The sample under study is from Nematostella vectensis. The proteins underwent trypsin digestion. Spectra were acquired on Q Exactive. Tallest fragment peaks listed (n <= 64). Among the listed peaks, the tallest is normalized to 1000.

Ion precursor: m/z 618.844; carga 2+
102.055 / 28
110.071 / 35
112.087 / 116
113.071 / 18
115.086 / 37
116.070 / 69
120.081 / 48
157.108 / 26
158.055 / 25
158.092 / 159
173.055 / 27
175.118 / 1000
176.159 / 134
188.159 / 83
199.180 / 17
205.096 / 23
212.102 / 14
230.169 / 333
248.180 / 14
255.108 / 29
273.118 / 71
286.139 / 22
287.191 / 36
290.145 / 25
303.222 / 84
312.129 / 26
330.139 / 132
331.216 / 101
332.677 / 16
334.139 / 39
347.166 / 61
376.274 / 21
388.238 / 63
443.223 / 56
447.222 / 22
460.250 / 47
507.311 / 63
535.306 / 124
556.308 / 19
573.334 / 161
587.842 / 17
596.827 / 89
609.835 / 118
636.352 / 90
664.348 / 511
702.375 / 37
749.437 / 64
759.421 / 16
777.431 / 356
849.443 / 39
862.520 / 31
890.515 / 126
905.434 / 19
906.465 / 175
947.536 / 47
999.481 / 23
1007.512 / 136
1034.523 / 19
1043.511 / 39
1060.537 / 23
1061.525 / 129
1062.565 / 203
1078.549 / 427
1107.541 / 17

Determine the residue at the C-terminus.
Arginine, R.

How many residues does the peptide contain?
Residue count: 9.

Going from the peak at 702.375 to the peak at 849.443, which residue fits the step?
Observed 147.068, residue mass 147.068, matched to phenylalanine (F).

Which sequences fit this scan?
[TMT6plex]-TGFELLGDR, very strong

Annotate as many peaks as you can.
175.118 y1
290.145 y2
347.166 y3
460.250 y4
573.334 y5
702.375 y6
849.443 y7
906.465 y8
331.216 b1
388.238 b2
535.306 b3
664.348 b4
777.431 b5
890.515 b6
947.536 b7
1062.565 b8
157.108 y1-H2O
158.092 y1-NH3
273.118 y2-NH3
330.139 y3-NH3
443.223 y4-NH3
556.308 y5-NH3
759.421 b5-H2O
303.222 a1
507.311 a3
636.352 a4
749.437 a5
862.520 a6
609.835 precursor-H2O++
173.055 int GD
205.096 int GF
286.139 int LGD
334.139 int GFE
447.222 int GFEL
102.055 immonium E
112.087 immonium R-NH3
120.081 immonium F
230.169 cleaved tag

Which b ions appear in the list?
b1, b2, b3, b4, b5, b6, b7 and b8.